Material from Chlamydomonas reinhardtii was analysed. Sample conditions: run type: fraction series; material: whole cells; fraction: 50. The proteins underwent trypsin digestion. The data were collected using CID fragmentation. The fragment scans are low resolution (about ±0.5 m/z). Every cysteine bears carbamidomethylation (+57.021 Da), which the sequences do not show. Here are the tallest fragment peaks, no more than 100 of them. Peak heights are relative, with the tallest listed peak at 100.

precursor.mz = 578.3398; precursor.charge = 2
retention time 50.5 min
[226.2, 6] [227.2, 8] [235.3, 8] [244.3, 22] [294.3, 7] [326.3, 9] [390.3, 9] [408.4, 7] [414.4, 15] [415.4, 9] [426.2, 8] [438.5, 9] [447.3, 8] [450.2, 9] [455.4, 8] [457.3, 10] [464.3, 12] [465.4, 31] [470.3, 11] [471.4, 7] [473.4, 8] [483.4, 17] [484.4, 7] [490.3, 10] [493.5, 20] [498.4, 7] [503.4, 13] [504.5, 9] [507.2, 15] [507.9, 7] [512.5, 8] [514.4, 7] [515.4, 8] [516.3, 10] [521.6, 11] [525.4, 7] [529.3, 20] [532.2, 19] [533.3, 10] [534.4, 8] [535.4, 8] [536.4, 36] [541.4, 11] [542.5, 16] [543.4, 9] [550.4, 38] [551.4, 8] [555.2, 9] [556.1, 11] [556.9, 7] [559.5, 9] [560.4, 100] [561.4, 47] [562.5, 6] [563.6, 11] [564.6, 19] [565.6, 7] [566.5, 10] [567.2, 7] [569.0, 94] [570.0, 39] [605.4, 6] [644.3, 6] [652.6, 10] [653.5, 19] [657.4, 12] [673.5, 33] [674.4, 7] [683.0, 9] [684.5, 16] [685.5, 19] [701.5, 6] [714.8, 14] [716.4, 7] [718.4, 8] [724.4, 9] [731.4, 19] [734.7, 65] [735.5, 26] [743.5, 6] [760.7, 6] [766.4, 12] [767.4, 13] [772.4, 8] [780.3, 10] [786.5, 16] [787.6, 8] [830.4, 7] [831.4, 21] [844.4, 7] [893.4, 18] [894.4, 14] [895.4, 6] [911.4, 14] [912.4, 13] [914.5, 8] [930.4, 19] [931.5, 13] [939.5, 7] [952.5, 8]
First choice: GLAGALGLLQDK (98%)
Mods: none
Chemical formula: C51H90N14O16
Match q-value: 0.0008
Source protein: SART-1 family protein (CHLRE_03g156100v5, A0A2K3DW25)
Position in protein: 626-637
Protein's organism: Chlamydomonas reinhardtii
Observed mass: 1154.665 Da
Order not shown by the fragments: G1-L2, G4-A5, G7-L8, Q10-K12
Peaks accounted for:
- 569.0: prec-H2O^2+
- 673.5: y6
- 465.4: b6-H2O
- 493.5: y10^2+
- 653.5: b8
- 483.4: b6
- 786.5: y7
- 503.4: y4
- 766.4: b9
- 390.3: y3
- 914.5: y9
- 787.6: y7 M+1
- 674.4: y6 M+1
- 484.4: b6 M+1